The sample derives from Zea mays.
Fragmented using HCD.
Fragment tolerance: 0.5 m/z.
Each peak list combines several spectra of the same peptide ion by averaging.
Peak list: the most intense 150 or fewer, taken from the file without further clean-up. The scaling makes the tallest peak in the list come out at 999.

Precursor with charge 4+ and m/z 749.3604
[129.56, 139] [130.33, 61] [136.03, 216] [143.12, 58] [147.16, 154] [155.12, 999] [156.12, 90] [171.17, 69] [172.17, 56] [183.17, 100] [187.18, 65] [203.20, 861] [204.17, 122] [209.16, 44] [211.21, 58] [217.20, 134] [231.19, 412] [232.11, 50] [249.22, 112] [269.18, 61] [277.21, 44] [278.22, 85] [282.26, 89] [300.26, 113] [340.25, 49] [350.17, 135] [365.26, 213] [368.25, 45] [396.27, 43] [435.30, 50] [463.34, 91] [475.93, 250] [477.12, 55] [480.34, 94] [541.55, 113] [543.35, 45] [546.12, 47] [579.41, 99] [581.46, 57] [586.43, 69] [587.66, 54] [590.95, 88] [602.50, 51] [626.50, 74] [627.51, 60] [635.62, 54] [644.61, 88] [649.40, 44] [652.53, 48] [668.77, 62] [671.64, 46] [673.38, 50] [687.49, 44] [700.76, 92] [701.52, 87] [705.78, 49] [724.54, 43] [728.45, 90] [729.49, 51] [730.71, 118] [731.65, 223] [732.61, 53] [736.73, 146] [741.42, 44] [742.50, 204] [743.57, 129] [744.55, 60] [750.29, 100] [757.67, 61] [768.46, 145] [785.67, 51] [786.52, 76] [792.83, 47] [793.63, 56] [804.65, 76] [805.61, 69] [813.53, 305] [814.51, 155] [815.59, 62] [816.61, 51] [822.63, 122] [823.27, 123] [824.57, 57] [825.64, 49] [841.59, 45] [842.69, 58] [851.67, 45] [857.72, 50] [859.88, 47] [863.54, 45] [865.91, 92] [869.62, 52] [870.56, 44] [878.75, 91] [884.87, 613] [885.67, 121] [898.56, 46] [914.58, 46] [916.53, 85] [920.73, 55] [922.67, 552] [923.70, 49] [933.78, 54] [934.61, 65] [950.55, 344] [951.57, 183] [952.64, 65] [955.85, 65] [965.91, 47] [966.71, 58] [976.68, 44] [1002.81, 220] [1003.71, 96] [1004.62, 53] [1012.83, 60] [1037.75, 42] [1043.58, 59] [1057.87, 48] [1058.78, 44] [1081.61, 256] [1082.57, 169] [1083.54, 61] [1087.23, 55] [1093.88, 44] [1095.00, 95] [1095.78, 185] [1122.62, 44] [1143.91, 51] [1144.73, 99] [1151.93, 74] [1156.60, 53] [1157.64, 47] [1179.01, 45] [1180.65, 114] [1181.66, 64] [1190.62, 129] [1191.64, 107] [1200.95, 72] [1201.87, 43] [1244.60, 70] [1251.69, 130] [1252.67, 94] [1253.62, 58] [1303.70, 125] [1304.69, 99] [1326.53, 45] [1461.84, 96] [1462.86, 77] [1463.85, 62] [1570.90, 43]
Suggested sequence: VMIGEYLGQHEEFPLAVMHAYVDSMK - near certain
Mods: none
Chemical formula: C135H204N32O39S3
Theoretical neutral mass: 2993.4126 Da
Explained intensity: 42%
Bond coverage: 20 of 25
Labelled peaks: {"203.20": "a2+", "884.87": "y23+++", "231.19": "b2+", "950.55": "y8+", "813.53": "y7+", "1081.61": "y9+", "475.93": "y8++", "731.65": "y13++", "1002.81": "y17++", "136.03": "imm Y", "365.26": "y3+", "742.50": "y6+", "951.57": "y8+ isotope", "1082.57": "y9+ isotope", "814.51": "y7+ isotope", "147.16": "y1+", "768.46": "y20+++", "1251.69": "y11+", "822.63": "y21+++", "730.71": "y19+++", "1180.65": "y10+", "541.55": "y9++", "183.17": "y3++", "579.41": "y5+", "1461.84": "y13+", "1095.00": "y19++", "480.34": "y4+", "1252.67": "y11+ isotope", "728.45": "b19+++", "590.95": "y10++", "278.22": "y2+", "1462.86": "y13+ isotope", "1181.66": "y10+ isotope", "869.62": "y15++", "863.54": "b8+"}